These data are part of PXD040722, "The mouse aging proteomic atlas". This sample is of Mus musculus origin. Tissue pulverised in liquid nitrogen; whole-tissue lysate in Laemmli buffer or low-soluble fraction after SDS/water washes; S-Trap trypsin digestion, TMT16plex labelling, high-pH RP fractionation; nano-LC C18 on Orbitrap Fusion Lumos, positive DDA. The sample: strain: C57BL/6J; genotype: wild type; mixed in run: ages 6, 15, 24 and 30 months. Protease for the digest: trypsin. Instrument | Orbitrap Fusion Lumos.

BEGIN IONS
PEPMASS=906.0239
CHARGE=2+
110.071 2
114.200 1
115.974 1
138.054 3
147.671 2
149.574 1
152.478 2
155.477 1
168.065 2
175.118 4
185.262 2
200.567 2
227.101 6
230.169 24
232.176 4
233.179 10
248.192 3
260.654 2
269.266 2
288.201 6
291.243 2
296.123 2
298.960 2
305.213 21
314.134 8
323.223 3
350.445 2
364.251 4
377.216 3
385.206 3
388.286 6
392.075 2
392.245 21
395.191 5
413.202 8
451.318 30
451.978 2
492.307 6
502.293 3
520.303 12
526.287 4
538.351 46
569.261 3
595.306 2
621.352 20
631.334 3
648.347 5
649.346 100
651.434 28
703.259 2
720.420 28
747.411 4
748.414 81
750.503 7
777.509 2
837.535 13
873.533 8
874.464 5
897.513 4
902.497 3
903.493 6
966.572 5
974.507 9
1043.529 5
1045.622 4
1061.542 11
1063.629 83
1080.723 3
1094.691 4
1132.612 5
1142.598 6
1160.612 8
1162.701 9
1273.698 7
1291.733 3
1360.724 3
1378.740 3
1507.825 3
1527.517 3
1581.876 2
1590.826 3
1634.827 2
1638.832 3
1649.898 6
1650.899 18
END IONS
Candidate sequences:
1. [TMTpro]-SQEVPESVISK[TMTpro]: 0.99
Modifications: a TMTpro tag on the N-terminus and a TMTpro tag on K11; Molecular formula: C67[13C]14H137N15[15N]4O26; Monoisotopic mass: 1810.0333 Da; Mass error: -0.0 ppm; Explained intensity: 76%; Bond coverage: 10 of 10; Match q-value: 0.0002; From protein: Cilia- and flagella-associated protein 57 (Cfap57, Q9D180); Position in protein: 1172-1182; Measured neutral mass: 1810.033 Da
What each peak is: 227.101 internal-PE, 296.123 internal-PES-H2O, 305.213 intact tag, 314.134 internal-PES, 364.251 a1+, 392.245 b1+, 413.202 internal-VPES, 451.318 y1+, 492.307 a2+, 502.293 b2-H2O+, 520.303 b2+, 526.287 internal-PESVI, 538.351 y2+, 621.352 a3+, 631.334 b3-H2O+, 649.346 b3+, 651.434 y3+, 720.420 a4+, 748.414 b4+, 750.503 y4+, 837.535 y5+, 897.513 prec-NH3++, 966.572 y6+, 974.507 b6+, 1043.529 b7-H2O+, 1045.622 y7-H2O+, 1061.542 b7+, 1063.629 y7+, 1132.612 a8+, 1142.598 b8-H2O+, 1160.612 b8+, 1162.701 y8+, 1273.698 b9+, 1291.733 y9+, 1360.724 b10+